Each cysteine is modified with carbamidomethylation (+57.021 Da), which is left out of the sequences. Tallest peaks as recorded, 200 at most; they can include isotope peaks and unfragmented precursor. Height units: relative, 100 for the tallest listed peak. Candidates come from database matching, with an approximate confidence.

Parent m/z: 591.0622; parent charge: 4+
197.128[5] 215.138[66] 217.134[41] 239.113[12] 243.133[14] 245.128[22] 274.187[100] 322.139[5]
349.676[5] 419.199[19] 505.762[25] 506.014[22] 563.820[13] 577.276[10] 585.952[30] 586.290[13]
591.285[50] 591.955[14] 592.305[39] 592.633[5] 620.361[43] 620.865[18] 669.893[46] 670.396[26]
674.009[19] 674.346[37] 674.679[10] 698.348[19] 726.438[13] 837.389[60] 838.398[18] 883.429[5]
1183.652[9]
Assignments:
274.19 → y_2
577.28 → y_5
837.39 → y_7
419.20 → y_7^2
674.01 → y_17^3
505.76 → y_17^4
243.13 → b_2
215.14 → a_2
197.13 → VP internal
217.13 → PF-CO internal
245.13 → PF internal
506.01 → y_17^4 isotope
674.35 → y_17^3 isotope
674.68 → y_17^3 2nd isotope
838.40 → y_7 isotope
Assignment: EIVPFIIRPDESKPYGMDVR
Confidence: 0.90
Modified residues: none | Calculated mass: 2360.2199 Da | Error: -0.1 ppm | Share of listed intensity explained: 56% | Cleavages seen: 5 of 19 | Taxon: Pseudomonas putida | Residues whose order the peaks leave open: E1-I2, P4-K13, P14-Y15, G16-D18, V19-R20

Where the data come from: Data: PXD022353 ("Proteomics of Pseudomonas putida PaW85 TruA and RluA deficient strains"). Species sampled: Pseudomonas putida KT2440. Enzyme: trypsin. The mass spectrometer was LTQ Orbitrap XL.